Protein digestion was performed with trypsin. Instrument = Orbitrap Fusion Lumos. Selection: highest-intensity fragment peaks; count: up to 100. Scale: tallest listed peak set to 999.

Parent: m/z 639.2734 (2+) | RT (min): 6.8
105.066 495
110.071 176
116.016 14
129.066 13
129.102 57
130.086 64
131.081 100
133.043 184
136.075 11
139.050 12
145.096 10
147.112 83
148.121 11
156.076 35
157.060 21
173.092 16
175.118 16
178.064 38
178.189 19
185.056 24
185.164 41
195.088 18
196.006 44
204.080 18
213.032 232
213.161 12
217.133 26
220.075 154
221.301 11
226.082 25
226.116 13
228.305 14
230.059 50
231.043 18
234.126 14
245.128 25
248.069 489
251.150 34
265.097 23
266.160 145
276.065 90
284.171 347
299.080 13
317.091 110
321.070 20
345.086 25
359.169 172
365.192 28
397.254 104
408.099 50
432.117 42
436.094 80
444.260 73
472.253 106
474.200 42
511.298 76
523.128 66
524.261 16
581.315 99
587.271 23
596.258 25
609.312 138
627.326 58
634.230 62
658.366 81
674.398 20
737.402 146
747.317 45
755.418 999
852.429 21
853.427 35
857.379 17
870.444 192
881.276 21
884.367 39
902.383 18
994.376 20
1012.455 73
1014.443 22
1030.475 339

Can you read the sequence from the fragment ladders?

Neutral mass 1276.532 Da (precursor m/z 639.2734, 2+).

Series: y; read from: C-terminus; start: water plus a proton (19.018):
y1 147.112: +128.094 = K
y2 284.171: +137.059 = H
y3 397.254: +113.083 = L/I
y4 511.298: +114.044 = N
y5 658.366: +147.068 = F
y6 755.418: +97.052 = P
y7 870.444: +115.026 = D
y8 1030.475: +160.031 = C(+57.02)
Between the last y ion and the whole peptide (MH+): 247.06 = a gap that could be C(+57.02) + S

The b-ion series, read from the N-terminus, with a start of 1.007 (one proton):
b2 248.069: +247.062 = a gap that could be C(+57.02) + S
b3 408.099: +160.030 = C(+57.02)
b4 523.128: +115.029 = D
b ion 994.376: +471.248 = residues left unassigned
What remains between the final b ion and the whole peptide (MH+, less water)? 265.15 = a gap that could be H + K

Result: (247.062 Da)C[+57.0215]DPFNLHK, incomplete where a mass is shown. Mass does not tell L from I, so L stands for either.

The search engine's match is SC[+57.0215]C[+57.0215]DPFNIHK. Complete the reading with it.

- SC[+57.0215]: calculated 247.063, observed 247.062
Peptide mass: 1276.533 Da (calculated).

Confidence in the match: 99%
Peak labels:
147.112 → y1+
284.171 → y2+
397.254 → y3+
511.298 → y4+
658.366 → y5+
755.418 → y6+
870.444 → y7+
1030.475 → y8+
248.069 → b2+
408.099 → b3+
523.128 → b4+
994.376 → b8+
129.102 → y1-H2O+
130.086 → y1-NH3+
266.160 → y2-H2O+
852.429 → y7-H2O+
1012.455 → y8-H2O+
230.059 → b2-H2O+
220.075 → a2+
217.133 → PF-CO internal
245.128 → PF internal
251.150 → IH internal
276.065 → C[+57.0215]D internal
321.070 → C[+57.0215]C[+57.0215] internal
359.169 → PFN internal
365.192 → NIH internal
436.094 → C[+57.0215]C[+57.0215]D internal
472.253 → PFNI internal
474.200 → DPFN internal
609.312 → PFNIH internal
110.071 → imm. H
133.043 → imm. C(cam)